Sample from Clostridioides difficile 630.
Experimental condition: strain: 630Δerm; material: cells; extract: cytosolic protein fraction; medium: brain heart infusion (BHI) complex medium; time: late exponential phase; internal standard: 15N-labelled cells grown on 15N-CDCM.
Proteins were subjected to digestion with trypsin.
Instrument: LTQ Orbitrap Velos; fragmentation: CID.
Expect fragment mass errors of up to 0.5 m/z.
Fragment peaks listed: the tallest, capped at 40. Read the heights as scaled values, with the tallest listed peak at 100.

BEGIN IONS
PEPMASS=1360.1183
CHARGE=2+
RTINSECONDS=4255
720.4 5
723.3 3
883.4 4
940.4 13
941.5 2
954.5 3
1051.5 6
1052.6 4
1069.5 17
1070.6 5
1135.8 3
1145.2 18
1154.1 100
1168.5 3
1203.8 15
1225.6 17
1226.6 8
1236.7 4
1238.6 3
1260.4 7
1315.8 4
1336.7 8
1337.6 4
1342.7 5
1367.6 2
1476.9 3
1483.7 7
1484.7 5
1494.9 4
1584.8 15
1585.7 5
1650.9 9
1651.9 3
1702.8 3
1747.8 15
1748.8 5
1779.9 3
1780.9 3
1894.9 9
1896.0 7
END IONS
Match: SILVPEADFYTEEGVEGYDQDTNK (99%)
Modified residues: none
Theoretical neutral mass: 2718.2185 Da
Mass error: +1.3 ppm
Matched intensity: 90%
Cleavages seen: 12 of 23
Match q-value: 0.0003
Protein: ABC-type transport system, oligopeptide-family solute-binding protein (appA, Q183A6)
Protein positions: 323-346
Organism: Clostridioides difficile
Measured neutral mass: 2718.222 Da
Peak labels: 720.4 is y(6), 883.4 is y(7), 940.4 is y(8), 941.5 is y(8) 13C, 954.5 is b(9)-H2O, 1051.5 is y(9)-H2O, 1069.5 is y(9), 1070.6 is y(9) 13C, 1135.8 is b(10), 1145.2 is y(20)-H2O^2, 1154.1 is y(20)^2, 1168.5 is y(10), 1203.8 is y(21)^2, 1225.6 is y(11), 1226.6 is y(11) 13C, 1236.7 is b(11), 1336.7 is y(12)-H2O, 1476.9 is b(13)-H2O, 1483.7 is y(13), 1484.7 is y(13) 13C, 1494.9 is b(13), 1584.8 is y(14), 1585.7 is y(14) 13C, 1650.9 is b(15), 1651.9 is b(15) 13C, 1747.8 is y(15), 1748.8 is y(15) 13C, 1779.9 is b(16), 1780.9 is b(16) 13C, 1894.9 is y(16), 1896.0 is y(16) 13C